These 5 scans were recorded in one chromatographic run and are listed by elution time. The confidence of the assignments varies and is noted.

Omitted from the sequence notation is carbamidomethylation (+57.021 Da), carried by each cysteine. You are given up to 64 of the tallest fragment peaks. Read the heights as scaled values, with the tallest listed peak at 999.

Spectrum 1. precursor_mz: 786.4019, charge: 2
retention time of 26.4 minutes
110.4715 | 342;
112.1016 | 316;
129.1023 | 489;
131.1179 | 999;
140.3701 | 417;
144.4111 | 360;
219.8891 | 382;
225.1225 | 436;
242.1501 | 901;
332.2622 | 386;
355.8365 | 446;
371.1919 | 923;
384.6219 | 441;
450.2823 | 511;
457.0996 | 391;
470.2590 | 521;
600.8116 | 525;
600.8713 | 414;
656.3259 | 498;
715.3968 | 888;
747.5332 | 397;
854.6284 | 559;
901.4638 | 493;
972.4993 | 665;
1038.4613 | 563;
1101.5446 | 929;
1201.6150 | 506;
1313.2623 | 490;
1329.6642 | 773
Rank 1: LQEVEAADQHFRK via the M+1 peak (very strong)
Explained peaks: 1101.5446 y9, 371.1919 b3, 242.1501 b2, 715.3968 y5, 1329.6642 y11, 972.4993 y8, 600.8116 y10^2, 470.2590 b4, 450.2823 y3, 656.3259 y11-18^2, 901.4638 y7, 129.1023 y1-18, 225.1225 b2-17

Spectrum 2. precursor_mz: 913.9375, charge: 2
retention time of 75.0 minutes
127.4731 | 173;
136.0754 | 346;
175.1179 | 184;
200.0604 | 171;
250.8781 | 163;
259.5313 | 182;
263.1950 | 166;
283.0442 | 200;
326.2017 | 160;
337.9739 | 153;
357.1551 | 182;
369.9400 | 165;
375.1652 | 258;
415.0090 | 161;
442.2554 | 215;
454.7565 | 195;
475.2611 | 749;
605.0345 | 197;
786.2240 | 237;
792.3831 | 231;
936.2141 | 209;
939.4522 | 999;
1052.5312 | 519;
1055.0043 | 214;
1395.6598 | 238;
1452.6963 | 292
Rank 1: NPYGNGTAIFTTN[Deamidated]GATAR (strong)
Explained peaks: 939.4522 y9, 475.2611 y5, 1052.5312 y10, 136.0754 imm(Y), 1452.6963 y15, 375.1652 b3, 792.3831 y8, 175.1179 y1, 357.1551 b3-18

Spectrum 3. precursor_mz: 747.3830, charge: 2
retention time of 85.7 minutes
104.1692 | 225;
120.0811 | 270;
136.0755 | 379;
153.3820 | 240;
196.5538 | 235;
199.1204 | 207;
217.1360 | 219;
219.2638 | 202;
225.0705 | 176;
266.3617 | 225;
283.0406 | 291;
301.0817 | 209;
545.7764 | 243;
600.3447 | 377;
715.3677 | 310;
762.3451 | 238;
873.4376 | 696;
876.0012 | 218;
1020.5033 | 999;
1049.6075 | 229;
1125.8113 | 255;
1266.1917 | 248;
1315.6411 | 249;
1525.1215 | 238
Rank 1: VSSSIFGTN[Deamidated]NTPLR (strong)
Explained peaks: 1020.5033 y9, 873.4376 y8, 600.3447 y5, 715.3677 y6, 120.0811 imm(F)

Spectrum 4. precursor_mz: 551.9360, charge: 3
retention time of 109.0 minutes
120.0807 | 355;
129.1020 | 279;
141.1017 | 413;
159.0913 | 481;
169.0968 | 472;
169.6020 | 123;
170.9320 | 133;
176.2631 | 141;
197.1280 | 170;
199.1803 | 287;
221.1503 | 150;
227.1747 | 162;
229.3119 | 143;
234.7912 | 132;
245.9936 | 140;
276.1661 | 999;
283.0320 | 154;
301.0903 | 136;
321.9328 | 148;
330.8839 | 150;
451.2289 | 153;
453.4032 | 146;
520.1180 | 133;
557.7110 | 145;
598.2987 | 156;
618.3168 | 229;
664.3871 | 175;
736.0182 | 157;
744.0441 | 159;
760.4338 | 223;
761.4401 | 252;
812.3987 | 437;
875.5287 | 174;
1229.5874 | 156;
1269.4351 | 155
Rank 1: PALMGWWGHNLDTR (moderate)
Explained peaks: 276.1661 y2, 159.0913 imm(W), 169.0968 b2, 812.3987 y7, 141.1017 a2, 618.3168 y5

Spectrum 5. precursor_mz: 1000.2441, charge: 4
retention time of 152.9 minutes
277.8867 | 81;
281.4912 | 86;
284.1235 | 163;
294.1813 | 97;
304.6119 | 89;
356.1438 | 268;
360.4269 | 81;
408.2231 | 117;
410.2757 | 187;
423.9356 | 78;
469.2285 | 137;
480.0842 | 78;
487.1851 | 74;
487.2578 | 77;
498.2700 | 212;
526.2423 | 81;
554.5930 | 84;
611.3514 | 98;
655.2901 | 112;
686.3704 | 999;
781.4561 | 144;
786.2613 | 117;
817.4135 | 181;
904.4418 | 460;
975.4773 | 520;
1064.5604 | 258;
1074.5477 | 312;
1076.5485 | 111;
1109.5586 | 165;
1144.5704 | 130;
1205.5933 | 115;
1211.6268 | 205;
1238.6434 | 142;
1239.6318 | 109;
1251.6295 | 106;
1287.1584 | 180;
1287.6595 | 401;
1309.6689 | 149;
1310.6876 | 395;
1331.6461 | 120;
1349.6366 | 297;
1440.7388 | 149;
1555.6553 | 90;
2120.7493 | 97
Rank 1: KAPLPADLEEFVEGSGDDGFIVFTLGSMVASMPEEIAK via the M+1 peak (strong)
Explained peaks: 686.3704 y6, 975.4773 y9, 904.4418 y8, 1310.6876 b12, 1074.5477 y10, 1349.6366 y13, 356.1438 int(PEE), 1064.5604 b10, 1211.6268 b11, 410.2757 b4, 817.4135 y7, 284.1235 int(PAD), 469.2285 int(PEEI), 1205.5933 y11, 655.2901 int(PADLEE), 487.1851 int(MPEE)

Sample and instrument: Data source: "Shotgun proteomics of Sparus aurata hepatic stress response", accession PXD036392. Taxonomy: Sparus aurata. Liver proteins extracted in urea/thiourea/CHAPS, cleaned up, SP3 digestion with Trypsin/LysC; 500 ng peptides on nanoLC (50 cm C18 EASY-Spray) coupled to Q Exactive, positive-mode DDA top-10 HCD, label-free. Sample details: material: liver; trial: overcrowding; time: 54 days. Enzymatic digestion was performed using trypsin. Instrument | Q Exactive.